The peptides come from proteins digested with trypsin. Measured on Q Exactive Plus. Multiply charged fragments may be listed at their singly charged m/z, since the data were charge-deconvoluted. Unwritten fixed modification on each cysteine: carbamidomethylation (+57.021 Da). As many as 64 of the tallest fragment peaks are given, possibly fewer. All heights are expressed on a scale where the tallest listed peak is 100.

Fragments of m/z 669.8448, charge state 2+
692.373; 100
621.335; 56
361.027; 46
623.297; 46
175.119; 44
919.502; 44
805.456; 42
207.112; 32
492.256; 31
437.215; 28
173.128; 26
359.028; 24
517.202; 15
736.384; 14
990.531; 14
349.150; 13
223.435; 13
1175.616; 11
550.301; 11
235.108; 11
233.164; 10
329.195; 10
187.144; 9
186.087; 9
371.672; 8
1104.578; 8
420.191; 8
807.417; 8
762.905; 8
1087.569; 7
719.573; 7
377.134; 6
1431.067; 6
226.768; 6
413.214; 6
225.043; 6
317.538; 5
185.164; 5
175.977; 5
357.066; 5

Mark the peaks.
175.12,y1
437.22,y3
550.30,y4
621.34,y5
692.37,y6
805.46,y7
919.50,y8
990.53,y9
1104.58,y10
1175.62,y11
235.11,b2
349.15,b3
420.19,b4
517.20,b5-17
207.11,a2
186.09,internal AN
413.21,internal NANL

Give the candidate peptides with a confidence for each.
#1 YANANLAAIFDR: 99%

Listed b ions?
b2, b3 and b4.